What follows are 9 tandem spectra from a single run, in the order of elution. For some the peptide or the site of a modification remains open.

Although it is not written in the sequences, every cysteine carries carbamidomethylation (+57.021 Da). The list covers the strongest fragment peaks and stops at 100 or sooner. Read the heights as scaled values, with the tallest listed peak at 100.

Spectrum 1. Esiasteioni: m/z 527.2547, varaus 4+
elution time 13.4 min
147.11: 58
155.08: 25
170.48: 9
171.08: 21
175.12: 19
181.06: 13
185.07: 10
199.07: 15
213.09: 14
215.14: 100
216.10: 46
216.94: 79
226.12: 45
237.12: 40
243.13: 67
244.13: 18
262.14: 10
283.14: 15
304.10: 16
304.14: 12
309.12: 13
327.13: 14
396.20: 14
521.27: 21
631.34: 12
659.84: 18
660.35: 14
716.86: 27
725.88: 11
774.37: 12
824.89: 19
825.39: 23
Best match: IESQTQEEVRDSKENADK [very likely, 90%]
What each peak is: 147.11 -> y(1), 262.14 -> y(2), 396.20 -> y(7) 2+, 774.37 -> y(13) 2+, 824.89 -> y(14) 2+, 243.13 -> b(2), 244.13 -> y(2)-H2O, 215.14 -> a(2), 825.39 -> y(14) 2+ 13C

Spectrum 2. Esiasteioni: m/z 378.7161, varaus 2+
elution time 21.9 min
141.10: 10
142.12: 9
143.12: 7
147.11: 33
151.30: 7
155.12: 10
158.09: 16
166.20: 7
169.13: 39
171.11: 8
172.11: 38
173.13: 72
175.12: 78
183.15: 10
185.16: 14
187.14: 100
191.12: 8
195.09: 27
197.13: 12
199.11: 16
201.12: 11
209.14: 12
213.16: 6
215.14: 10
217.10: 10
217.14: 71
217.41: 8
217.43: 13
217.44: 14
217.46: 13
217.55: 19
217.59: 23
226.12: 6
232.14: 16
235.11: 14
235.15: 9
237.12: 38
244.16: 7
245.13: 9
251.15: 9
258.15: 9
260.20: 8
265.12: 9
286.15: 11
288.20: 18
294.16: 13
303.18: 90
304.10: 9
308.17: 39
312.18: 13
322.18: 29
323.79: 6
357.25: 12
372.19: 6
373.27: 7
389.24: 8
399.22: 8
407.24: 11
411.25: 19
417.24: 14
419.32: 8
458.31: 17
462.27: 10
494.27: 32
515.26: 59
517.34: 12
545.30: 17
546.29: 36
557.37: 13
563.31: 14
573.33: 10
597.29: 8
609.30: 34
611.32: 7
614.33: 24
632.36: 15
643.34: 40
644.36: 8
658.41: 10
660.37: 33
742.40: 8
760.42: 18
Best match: none found

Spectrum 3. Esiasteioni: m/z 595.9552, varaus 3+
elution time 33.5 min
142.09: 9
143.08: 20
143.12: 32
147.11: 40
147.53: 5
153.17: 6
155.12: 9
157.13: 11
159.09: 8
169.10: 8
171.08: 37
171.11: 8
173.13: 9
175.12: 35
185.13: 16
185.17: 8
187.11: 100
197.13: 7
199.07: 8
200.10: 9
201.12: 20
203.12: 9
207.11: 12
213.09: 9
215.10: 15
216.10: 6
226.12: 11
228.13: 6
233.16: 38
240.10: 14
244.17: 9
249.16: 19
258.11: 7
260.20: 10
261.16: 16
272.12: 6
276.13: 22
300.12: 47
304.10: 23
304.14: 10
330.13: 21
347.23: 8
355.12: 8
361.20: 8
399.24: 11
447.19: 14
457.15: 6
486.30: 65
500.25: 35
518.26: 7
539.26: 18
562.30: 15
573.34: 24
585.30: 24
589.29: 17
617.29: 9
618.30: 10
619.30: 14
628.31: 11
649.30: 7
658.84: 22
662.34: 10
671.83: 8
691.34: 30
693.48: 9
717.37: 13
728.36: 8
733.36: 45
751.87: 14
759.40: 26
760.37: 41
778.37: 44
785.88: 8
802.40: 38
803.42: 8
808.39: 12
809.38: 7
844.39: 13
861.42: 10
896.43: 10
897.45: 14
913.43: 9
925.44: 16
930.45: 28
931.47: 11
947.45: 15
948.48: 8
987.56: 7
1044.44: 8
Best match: RLEYESFQCGQQIK [very likely, 90%]
What each peak is: 147.11 -> y(1), 260.20 -> y(2), 573.34 -> y(5), 733.36 -> y(6), 861.42 -> y(7), 399.24 -> b(3), 562.30 -> b(4), 691.34 -> b(5), 778.37 -> b(6), 925.44 -> b(7), 844.39 -> y(7)-NH3, 539.26 -> y(9)-H2O 2+, 760.37 -> b(6)-H2O, 897.45 -> a(7)

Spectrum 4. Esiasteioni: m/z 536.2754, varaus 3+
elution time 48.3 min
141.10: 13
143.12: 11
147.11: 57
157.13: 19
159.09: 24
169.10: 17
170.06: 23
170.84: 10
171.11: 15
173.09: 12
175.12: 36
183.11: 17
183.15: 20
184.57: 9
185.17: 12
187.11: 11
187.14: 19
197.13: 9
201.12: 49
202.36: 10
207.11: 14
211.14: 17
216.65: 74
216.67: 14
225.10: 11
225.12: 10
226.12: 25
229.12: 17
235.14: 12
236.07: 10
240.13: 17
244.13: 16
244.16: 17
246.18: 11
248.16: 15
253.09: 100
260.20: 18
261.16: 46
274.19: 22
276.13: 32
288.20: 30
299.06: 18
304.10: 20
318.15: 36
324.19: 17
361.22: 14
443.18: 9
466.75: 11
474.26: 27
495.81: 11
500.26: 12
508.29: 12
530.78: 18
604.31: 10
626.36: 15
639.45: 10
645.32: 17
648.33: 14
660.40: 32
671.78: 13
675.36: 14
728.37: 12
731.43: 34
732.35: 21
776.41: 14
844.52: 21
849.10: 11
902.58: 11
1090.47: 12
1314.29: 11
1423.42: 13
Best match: no peptide assigned

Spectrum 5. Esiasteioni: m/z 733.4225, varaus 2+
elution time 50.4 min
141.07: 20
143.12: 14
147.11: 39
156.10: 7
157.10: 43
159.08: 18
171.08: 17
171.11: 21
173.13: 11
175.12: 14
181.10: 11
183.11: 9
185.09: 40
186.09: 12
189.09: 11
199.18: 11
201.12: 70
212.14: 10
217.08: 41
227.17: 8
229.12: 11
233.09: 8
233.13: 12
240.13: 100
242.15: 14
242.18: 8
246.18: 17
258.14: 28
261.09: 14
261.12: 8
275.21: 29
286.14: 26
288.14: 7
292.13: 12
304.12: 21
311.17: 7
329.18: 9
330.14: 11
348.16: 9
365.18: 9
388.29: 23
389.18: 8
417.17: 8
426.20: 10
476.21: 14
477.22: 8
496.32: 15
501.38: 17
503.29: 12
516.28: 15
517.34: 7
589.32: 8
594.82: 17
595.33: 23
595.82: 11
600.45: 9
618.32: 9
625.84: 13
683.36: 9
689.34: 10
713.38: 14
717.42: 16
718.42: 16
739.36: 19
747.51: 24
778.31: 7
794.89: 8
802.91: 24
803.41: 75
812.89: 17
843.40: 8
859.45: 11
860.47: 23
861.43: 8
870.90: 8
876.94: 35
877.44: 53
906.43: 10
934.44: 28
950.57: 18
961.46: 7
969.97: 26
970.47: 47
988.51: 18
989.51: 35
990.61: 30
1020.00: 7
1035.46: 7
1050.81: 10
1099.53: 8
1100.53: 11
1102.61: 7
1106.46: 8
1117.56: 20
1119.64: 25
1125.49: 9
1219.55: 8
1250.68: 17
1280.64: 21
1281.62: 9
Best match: no confident match

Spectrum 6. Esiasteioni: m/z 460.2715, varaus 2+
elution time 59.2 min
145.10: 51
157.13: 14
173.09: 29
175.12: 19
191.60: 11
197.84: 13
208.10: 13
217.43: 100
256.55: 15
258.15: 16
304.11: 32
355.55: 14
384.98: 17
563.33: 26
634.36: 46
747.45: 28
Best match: TALAQLFR [very likely, 90%]
What each peak is: 175.12 -> y(1), 563.33 -> y(4), 634.36 -> y(5), 747.45 -> y(6), 173.09 -> b(2), 145.10 -> a(2)

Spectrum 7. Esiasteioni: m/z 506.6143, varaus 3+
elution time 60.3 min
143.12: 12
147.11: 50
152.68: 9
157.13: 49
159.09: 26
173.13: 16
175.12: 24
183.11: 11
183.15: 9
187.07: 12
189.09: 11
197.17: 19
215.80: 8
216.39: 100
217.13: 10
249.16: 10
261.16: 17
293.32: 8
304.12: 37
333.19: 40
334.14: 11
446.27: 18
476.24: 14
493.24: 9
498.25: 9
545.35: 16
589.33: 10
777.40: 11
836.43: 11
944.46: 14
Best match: KIGEFFNHVIWK [very likely, 90%]
What each peak is: 147.11 -> y(1), 333.19 -> y(2), 446.27 -> y(3), 545.35 -> y(4), 836.43 -> b(7), 334.14 -> internal-GEF, 498.25 -> internal-FNHV, 159.09 -> imm(W)

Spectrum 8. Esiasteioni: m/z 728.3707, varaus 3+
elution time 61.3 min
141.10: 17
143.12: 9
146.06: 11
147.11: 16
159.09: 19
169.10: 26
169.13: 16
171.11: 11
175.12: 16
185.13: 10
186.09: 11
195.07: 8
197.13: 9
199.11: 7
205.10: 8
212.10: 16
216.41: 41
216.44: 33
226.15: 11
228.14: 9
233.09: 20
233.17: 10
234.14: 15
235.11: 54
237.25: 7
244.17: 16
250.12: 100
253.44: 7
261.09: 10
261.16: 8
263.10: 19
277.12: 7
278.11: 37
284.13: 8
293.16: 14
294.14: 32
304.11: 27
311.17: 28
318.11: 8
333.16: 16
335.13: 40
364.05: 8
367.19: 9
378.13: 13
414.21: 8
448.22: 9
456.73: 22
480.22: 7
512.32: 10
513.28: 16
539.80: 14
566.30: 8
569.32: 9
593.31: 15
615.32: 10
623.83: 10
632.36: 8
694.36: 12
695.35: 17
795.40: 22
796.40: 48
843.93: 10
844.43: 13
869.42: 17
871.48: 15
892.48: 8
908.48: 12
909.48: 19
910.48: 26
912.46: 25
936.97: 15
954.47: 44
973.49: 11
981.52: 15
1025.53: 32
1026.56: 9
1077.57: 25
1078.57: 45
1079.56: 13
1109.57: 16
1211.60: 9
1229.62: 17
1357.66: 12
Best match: NPVWYQALTHGLNEEQRK [likely, 70%] / anything else [long shot, 30%]
What each peak is: 147.11 -> y(1), 973.49 -> y(8), 1211.60 -> y(10), 843.93 -> y(14) 2+, 936.97 -> y(15) 2+, 212.10 -> b(2), 311.17 -> b(3), 195.07 -> b(2)-NH3, 293.16 -> b(3)-H2O, 294.14 -> b(3)-NH3, 480.22 -> b(4)-NH3, 954.47 -> b(8)-H2O, 159.09 -> imm(W), 844.43 -> y(14) 2+ 13C

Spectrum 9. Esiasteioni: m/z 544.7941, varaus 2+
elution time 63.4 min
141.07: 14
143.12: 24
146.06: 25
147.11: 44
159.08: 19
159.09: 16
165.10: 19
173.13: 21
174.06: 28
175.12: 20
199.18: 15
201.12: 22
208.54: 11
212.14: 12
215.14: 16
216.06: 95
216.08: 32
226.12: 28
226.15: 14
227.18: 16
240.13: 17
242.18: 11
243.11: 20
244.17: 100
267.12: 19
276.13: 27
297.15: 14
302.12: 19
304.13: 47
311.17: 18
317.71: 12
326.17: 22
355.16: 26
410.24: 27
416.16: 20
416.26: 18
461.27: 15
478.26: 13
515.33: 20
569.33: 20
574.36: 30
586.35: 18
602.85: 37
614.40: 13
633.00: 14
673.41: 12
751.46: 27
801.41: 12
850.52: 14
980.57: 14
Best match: (ac)-MQNVINTVK [likely, 65%] / anything else [long shot, 35%]
What each peak is: 147.11 -> y(1), 461.27 -> y(4), 574.36 -> y(5), 174.06 -> b(1), 302.12 -> b(2), 416.16 -> b(3), 146.06 -> a(1)

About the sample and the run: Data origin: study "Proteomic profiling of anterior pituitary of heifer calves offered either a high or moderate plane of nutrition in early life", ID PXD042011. organism=Bos taurus. Sample conditions: material: anterior pituitary; time: 21 weeks of age. The protease used was trypsin. Which instrument and fragmentation? Q Exactive HF and HCD.